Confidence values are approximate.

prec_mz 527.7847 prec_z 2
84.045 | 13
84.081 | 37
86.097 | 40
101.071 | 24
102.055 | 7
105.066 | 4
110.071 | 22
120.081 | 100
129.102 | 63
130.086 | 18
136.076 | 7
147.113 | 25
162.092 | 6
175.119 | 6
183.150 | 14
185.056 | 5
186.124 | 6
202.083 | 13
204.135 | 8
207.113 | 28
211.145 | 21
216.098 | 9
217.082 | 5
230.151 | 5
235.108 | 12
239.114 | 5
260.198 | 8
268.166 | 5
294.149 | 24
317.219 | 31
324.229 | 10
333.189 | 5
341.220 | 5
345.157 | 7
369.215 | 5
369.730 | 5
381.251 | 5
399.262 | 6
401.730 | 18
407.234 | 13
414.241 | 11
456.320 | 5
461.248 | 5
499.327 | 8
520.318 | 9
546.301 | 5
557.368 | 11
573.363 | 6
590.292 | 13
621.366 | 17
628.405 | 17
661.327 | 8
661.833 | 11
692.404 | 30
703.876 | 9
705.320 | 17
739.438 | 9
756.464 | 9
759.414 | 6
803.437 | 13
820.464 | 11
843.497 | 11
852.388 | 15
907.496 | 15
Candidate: FSQATLIM[Oxidation]K
Confidence: confident
Formula: C47H79N11O14S | Error: +1.9 ppm | Explained intensity: 65% | Measured neutral mass: 1053.555 Da
Ion assignments: Imm-Q-NH3 84.045; Imm-K-NH3 84.081; Imm-L/I 86.097; Imm-Q 101.071; Imm-F 120.081; y1-H2O 129.102; y1-NH3 130.086; y1 147.113; a2 207.113; int. SQ 216.098; y2-CH4SO 230.151; b2 235.108; y2 294.149; b3-H2O 345.157; int. ATLI 399.262; y7-H2O 2+ 401.730; y3 407.234; int. QATL 414.241; y4-CH4SO 456.320; y4 520.318; y5-CH4SO 557.368; y5 621.366; y6-CH4SO 628.405; y6 692.404; y7-CH4SO 756.464; y7-NH3 803.437; y7 820.464; y8-CH4SO 843.497; y8 907.496

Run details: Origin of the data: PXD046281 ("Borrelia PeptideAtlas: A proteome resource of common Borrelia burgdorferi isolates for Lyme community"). The sample was prepared from Borreliella burgdorferi. Recorded for this sample: run type: fraction series; strain: B31-5A4; extract: total proteome, high pH reversed-phase fractionation; fraction: fraction 10.